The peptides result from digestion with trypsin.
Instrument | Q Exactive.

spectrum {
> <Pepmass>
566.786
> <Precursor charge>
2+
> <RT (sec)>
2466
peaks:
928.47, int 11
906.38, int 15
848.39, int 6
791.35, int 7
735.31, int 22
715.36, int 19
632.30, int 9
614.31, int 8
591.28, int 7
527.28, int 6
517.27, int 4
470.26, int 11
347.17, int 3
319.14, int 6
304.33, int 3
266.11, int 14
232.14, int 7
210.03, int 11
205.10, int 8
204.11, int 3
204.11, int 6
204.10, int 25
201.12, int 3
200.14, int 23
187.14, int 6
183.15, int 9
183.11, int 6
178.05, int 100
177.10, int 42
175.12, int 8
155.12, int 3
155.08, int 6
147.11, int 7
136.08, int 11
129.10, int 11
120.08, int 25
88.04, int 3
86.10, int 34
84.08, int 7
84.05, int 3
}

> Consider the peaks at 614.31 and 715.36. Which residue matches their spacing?
Peak-to-peak difference 101.05; matches threonine (T), residue mass 101.05.

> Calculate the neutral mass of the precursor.
Mass (neutral) 1131.557 Da, computed as (m/z − 1.00728) × 2.

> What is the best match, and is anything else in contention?
GFGGVTSGPPEK (firm)

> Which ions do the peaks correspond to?
immonium E-H2O 84.05
immonium K-NH3 84.08
immonium F 120.08
y1-H2O+ 129.10
y1+ 147.11
a2+ 177.10
b2+ 205.10
b4+ 319.14
y4+ 470.26
y5+ 527.28
y6+ 614.31
y7+ 715.36
y10+ 928.47